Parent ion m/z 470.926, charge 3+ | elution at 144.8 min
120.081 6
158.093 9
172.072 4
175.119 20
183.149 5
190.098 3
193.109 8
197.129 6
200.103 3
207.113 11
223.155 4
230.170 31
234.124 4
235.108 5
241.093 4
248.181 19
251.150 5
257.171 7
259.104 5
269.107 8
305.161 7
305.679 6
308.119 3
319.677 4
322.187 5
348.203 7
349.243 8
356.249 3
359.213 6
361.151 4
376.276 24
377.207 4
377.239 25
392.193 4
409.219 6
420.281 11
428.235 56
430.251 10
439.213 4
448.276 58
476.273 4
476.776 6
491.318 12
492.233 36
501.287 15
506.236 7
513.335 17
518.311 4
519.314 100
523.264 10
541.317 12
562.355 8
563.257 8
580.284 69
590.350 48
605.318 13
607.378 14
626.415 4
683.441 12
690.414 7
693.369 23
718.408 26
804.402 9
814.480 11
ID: [TMT6plex]-FAAAQIGNSFR [confident, 99%]
Modified residues: a TMT 6/10/11-plex tag on the N-terminus | Backbone bonds with an ion: 10 of 10 | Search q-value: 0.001 | Source protein: Glycine--tRNA ligase (GARS1, P41250) | Location: 321-331 | Protein's organism: Homo sapiens | Measured neutral mass: 1409.756 Da | Specificity: one end was not made by the enzyme
Ions assigned:
| m/z | ion |
|---|---|
| 519.314 | b3+ |
| 580.284 | y5+ |
| 448.276 | b2+ |
| 590.350 | b4+ |
| 230.170 | whole tag |
| 718.408 | b5+ |
| 377.239 | b1+ |
| 693.369 | y6+ |
| 175.119 | y1+ |
| 491.318 | a3+ |
| 420.281 | a2+ |
| 207.113 | internal-SF-CO |
| 523.264 | y4+ |
| 804.402 | y7-NH3+ |
| 158.093 | y1-NH3+ |
| 563.257 | y5-NH3+ |
| 562.355 | a4+ |
| 349.243 | a1+ |
| 305.161 | y2-NH3+ |
| 690.414 | a5+ |
| 506.236 | y4-NH3+ |
| 120.081 | F immonium |
| 409.219 | y3+ |
| 322.187 | y2+ |
| 259.104 | internal-GNS |
| 235.108 | internal-SF |
| 241.093 | internal-GNS-H2O |
| 392.193 | y3-NH3+ |
| 172.072 | internal-GN |
| 200.103 | internal-AQ |

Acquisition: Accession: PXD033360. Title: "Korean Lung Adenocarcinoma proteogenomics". Organism(s): Homo sapiens. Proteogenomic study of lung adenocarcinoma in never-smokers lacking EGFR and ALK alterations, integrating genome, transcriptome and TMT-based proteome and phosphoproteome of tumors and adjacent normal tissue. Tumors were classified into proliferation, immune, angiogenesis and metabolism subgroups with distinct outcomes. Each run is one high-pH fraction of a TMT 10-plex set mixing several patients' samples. Digest: trypsin. Fragmentation: HCD; instrument: Q Exactive.